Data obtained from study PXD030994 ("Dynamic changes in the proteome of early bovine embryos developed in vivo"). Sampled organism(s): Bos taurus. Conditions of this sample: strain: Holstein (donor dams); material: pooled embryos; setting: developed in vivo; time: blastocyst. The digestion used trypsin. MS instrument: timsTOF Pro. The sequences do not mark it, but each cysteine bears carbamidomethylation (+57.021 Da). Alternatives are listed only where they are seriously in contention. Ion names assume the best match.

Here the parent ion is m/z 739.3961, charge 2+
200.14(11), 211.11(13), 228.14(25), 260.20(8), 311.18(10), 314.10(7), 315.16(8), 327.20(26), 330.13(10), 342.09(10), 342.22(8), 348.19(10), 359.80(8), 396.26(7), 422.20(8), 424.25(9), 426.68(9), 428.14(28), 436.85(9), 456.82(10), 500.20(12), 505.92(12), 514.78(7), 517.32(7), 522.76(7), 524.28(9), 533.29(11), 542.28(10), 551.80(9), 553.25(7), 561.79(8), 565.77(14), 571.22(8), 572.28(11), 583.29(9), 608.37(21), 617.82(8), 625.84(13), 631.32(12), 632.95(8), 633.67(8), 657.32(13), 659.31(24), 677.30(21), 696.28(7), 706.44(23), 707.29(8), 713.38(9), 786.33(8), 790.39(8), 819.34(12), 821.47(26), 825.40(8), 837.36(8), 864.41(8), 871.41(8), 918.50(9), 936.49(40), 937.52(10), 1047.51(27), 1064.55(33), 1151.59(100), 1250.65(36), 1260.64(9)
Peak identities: 260.20 = y2, 706.44 = y6, 821.47 = y7, 936.49 = y8, 1064.55 = y9, 1151.59 = y10, 1250.65 = y11, 625.84 = y11++, 228.14 = b2, 327.20 = b3, 657.32 = b6, 871.41 = b8, 918.50 = y8-H2O, 1047.51 = y9-NH3, 211.11 = b2-NH3, 524.28 = b5-H2O, 200.14 = a2, 315.16 = VSQ internal, 330.13 = DDV internal, 348.19 = LYA internal
What it could be:
1) LNVSQDDVLYALK | 0.99
Modified residues: none
Elemental formula: C66H108N16O22
Backbone bonds with an ion: 8 of 12
Protein match: Origin recognition complex subunit 1 (ORC1, Q58DC8)
Location: 849-861
Taxon: Bos taurus
Measured neutral mass: 1476.778 Da
Residues whose order the peaks leave open: L1-N2, L9-A11, L12-K13